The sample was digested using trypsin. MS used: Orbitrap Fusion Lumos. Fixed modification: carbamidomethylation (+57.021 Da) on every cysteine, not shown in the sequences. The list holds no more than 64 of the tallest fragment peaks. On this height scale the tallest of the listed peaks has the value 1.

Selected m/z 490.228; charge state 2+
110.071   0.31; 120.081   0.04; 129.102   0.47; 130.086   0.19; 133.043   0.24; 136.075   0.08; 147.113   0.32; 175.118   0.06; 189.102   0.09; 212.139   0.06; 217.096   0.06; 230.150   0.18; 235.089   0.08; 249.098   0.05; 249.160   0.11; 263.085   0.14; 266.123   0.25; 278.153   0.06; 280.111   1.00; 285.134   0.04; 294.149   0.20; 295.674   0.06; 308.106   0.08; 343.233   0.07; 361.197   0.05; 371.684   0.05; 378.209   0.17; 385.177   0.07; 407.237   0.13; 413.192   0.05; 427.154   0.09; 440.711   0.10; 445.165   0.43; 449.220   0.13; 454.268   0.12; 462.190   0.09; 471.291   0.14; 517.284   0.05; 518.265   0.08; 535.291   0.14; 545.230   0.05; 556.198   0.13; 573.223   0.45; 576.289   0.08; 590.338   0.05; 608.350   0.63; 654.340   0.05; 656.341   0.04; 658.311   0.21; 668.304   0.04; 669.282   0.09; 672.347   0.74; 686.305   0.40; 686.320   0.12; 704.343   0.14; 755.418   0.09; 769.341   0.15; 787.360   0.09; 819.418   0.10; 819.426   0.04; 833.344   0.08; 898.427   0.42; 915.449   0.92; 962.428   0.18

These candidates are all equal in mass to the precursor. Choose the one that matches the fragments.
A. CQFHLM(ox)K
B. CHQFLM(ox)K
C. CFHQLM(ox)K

C, which is CFHQLM(ox)K.

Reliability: 99%
Fragment ions: [(110.07, "Imm-H"), (120.08, "Imm-F"), (129.10, "y1-H2O"), (130.09, "y1-NH3"), (133.04, "a1"), (147.11, "y1"), (230.15, "y2-CH4SO"), (266.12, "internal-HQ"), (280.11, "a2"), (285.13, "internal-FH"), (294.15, "y2"), (308.11, "b2"), (343.23, "y3-CH4SO"), (413.19, "internal-FHQ"), (427.15, "b3-H2O"), (445.17, "b3"), (471.29, "y4-CH4SO"), (517.28, "y4-H2O"), (518.27, "y4-NH3"), (535.29, "y4"), (545.23, "a4"), (556.20, "b4-NH3"), (573.22, "b4"), (608.35, "y5-CH4SO"), (658.31, "a5"), (668.30, "b5-H2O"), (669.28, "b5-NH3"), (672.35, "y5"), (686.31, "b5"), (755.42, "y6-CH4SO"), (769.34, "b6-CH4SO"), (819.42, "y6"), (833.34, "b6")]